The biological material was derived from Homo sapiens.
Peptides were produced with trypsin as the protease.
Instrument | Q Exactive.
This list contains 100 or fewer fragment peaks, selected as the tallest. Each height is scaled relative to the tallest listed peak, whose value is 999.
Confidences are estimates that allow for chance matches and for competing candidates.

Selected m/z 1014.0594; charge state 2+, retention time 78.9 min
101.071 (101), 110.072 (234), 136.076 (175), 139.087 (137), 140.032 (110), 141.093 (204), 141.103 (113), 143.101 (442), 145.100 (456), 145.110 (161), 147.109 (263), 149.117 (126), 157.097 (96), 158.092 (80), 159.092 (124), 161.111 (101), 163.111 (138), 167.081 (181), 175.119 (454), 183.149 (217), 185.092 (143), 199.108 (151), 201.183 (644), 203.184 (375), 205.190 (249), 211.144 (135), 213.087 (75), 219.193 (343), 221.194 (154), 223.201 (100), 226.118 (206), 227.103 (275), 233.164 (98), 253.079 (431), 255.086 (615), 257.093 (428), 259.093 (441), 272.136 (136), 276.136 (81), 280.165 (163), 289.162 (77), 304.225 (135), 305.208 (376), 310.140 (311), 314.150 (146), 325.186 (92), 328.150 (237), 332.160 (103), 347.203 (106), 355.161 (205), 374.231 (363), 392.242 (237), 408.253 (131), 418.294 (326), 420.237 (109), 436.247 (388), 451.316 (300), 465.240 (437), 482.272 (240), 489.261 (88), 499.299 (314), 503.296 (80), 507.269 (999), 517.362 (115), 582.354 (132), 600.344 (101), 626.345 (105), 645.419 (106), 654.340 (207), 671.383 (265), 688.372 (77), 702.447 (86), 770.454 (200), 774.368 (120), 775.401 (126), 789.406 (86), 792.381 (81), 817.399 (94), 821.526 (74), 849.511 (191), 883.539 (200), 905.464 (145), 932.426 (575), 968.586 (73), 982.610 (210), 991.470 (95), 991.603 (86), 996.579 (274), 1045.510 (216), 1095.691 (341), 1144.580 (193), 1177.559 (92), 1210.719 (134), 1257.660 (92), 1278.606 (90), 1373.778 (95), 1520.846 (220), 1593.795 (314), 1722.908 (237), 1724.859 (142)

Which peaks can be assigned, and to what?
175.119 is y1; 289.162 is y2; 499.299 is y4; 600.344 is y5; 671.383 is y6; 770.454 is y7; 883.539 is y8; 982.610 is y9; 1095.691 is y10; 1210.719 is y11; 1373.778 is y12; 1520.846 is y13; 392.242 is b1; 507.269 is b2; 654.340 is b3; 817.399 is b4; 932.426 is b5; 1045.510 is b6; 1144.580 is b7; 1257.660 is b8; 158.092 is y1-NH3; 272.136 is y2-NH3; 482.272 is y4-NH3; 489.261 is b2-H2O; 626.345 is a3; 789.406 is a4; 325.186 is PLN internal; 136.076 is immonium Y

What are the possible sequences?
[iTRAQ8plex]-SDFYDIVLVATPLNR (prob. 99%)

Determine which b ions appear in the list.
b1, b2, b3, b4, b5, b6, b7 and b8.

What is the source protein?
Prenylcysteine oxidase 1 (PCYOX1, Q9UHG3), residues 305 to 319.